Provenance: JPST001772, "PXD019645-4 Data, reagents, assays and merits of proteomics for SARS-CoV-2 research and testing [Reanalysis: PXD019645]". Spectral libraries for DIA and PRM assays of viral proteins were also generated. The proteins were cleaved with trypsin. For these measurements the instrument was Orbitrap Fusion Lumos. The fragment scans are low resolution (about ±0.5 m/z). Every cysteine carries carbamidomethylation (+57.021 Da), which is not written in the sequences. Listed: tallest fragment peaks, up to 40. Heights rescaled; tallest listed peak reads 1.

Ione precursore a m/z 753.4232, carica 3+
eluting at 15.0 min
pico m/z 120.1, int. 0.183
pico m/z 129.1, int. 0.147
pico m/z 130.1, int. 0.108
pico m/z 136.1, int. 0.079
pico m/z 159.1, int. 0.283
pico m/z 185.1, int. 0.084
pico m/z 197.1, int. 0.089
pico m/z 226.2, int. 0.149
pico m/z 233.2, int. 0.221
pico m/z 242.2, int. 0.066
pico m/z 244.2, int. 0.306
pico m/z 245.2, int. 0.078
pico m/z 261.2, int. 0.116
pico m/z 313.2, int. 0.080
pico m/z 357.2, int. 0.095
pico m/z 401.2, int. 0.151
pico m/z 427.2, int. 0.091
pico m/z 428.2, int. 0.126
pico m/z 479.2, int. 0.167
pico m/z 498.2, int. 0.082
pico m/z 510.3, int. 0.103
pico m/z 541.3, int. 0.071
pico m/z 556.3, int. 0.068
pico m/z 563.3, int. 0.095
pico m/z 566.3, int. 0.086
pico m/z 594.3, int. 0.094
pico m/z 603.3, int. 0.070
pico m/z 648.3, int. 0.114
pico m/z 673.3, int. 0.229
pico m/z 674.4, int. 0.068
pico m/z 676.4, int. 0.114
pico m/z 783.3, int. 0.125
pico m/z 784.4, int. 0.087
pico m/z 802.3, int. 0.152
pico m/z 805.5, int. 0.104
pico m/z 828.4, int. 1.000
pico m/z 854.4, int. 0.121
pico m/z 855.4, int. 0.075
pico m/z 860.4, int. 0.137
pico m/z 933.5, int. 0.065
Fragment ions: {"y2 +PK": 244.2, "y3 +L": 357.2, "y4 +A": 428.2, "y5 +Q": 556.3, "y7 +NI": 783.3, "y8 +A": 854.4, "b7": 805.5, "b8 +Q": 933.5, "y1-H2O": 129.1, "y2-H2O": 226.2, "imm Y": 136.1, "imm W": 159.1, "y8 13C": 855.4}
Sequence: KYLLSSIQWGDLANIQALPK (99%)
Modified residues: none
Theoretical neutral mass: 2257.2471 Da
Precursor mass error: +0.3 ppm
Cleavages seen: 8 of 19
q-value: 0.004
Residues whose order the peaks leave open: K1-I7, W9-L12, N14-I15, P19-K20